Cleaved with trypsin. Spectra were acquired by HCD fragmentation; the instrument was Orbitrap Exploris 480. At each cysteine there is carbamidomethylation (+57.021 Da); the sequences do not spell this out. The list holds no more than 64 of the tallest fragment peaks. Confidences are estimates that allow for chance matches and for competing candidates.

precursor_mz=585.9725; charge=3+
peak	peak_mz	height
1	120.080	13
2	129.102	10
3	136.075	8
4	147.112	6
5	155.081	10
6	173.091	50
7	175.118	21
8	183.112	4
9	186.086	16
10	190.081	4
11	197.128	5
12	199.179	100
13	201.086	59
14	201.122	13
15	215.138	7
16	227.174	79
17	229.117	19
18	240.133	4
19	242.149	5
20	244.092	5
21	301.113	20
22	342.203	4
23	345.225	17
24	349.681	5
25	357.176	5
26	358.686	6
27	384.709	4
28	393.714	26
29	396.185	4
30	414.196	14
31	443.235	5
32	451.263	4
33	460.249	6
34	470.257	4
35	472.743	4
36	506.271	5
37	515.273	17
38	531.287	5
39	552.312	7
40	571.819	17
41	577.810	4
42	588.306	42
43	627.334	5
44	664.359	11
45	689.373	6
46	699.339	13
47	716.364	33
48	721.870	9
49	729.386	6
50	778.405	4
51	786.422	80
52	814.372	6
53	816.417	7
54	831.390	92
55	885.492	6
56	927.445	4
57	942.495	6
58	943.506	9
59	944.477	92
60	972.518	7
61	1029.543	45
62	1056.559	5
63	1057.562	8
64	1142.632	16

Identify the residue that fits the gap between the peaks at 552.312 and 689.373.
Observed 137.061, residue mass 137.059, matched to histidine (H).

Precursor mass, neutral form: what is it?
The calculation (m/z − 1.00728) × 3 returns 1754.896 Da.

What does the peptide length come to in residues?
16 amino acid residues.

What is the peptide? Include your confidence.
* AELDGQIGSVPHTYLR [99%]

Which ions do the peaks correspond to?
136.08 = imm Y; 173.09 = a2; 175.12 = y1; 201.09 = b2; 301.11 = int(DGQ); 384.71 = y6-18^2; 393.71 = y6^2; 414.20 = int(LDGQ); 451.26 = y3; 506.27 = y9-18^2; 515.27 = y9^2; 552.31 = y4; 571.82 = y10^2; 627.33 = y11-17^2; 664.36 = y12^2; 689.37 = y5; 721.87 = y13^2; 778.41 = y14^2; 786.42 = y6; 885.49 = y7; 972.52 = y8; 1029.54 = y9; 1142.63 = y10

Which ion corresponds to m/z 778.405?
Ion y14^2 is the peak at m/z 778.405: the last 14 residues (LDGQIGSVPHTYLR), charge 2+.

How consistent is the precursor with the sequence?
Since the calculated m/z is 585.9723, the error works out to +0.3 ppm.